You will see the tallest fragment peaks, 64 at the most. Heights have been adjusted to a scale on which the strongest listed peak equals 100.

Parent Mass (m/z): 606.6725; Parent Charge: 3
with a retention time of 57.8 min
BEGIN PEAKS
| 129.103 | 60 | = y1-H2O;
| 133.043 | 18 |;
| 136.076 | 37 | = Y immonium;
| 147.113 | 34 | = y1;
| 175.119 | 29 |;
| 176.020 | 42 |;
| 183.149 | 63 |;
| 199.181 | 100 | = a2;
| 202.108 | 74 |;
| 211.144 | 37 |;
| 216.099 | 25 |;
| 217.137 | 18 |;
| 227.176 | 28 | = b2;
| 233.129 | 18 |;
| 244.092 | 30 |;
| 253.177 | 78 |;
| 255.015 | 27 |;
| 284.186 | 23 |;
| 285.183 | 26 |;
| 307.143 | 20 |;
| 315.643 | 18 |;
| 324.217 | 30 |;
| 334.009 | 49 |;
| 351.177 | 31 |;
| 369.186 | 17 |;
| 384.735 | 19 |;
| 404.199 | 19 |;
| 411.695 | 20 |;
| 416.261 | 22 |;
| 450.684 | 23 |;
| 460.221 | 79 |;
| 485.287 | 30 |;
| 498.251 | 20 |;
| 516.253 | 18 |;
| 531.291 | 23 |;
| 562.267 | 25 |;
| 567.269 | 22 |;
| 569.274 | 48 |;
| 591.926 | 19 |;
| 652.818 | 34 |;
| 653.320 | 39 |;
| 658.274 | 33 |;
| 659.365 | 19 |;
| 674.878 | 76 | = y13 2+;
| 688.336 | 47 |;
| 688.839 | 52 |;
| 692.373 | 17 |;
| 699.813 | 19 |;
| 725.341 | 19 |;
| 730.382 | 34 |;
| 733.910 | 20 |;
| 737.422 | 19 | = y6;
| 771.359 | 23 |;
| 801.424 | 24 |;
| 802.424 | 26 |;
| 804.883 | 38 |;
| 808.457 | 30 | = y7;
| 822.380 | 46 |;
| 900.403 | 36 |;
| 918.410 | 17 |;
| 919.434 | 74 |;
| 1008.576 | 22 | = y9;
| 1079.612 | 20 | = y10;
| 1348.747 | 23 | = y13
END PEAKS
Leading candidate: IINEPTAASLAYGLEKK
ID confidence: 0.90
Molecular formula: C82H136N20O26
Bonds covered: 7 of 16
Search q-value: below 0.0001
Source protein: Chaperone protein DnaK (dnaK, D1J774)
Position in protein: 172-188
Protein's organism: Ectocarpus siliculosus
Neutral mass: 1816.996 Da
Order not shown by the fragments: N3-E4, P5-A7, S9-L10, Y12-K16
Apparently also in the isolation window: VKADRDEASPYAAMLAAQDVAAR (4+, m/z 605.56): 175.119 is y1, 416.261 is y4, 531.291 is y5, 730.382 is y7, 801.424 is y8

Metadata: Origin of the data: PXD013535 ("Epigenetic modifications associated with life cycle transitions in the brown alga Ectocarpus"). Derived from Ectocarpus siliculosus. Sample details: strain: Ec32; material: histones from isolated nuclei; extract: acid-extracted histones, SDS-PAGE gel band, protease digest. The sample was digested using trypsin. Note that the data were acquired on Q Exactive HF-X with HCD fragmentation.